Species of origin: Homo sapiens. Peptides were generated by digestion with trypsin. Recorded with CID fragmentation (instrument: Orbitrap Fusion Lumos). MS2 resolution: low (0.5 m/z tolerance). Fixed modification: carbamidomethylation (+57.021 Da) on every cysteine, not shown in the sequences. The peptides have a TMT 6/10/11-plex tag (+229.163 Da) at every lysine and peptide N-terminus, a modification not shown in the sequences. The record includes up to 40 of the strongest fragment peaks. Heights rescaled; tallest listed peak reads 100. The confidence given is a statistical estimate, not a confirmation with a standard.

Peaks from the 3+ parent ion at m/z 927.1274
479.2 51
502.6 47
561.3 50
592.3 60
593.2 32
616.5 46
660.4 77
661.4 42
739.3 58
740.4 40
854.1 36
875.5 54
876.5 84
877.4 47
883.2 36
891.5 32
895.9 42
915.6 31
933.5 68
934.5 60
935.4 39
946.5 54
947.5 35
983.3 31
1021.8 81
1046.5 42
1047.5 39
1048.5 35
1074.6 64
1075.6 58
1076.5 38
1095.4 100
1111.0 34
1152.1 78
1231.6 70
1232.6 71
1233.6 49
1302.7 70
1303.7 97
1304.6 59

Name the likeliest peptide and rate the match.
TMVVSGAAGACGSVAGQIGHFLGCSR
How sure: 99%

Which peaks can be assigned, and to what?
479.2 (y4), 592.3 (y5), 739.3 (y6), 876.5 (y7), 933.5 (y8), 1046.5 (y9), 1231.6 (y11), 1302.7 (y12), 561.3 (b3), 660.4 (b4), 875.5 (b7), 946.5 (b8), 1074.6 (b10), 661.4 (b4 isotope), 877.4 (y7 isotope), 947.5 (b8 isotope)

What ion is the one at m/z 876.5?
The identity of the m/z 876.5 peak is y7: the last 7 residues (HFLGCSR), charge 1+.

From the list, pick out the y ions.
y4, y5, y6, y7, y8, y9, y11 and y12.

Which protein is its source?
Prostaglandin reductase 2 (PTGR2, Q8N8N7), residues 157 to 182.

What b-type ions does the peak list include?
b3, b4, b7, b8 and b10.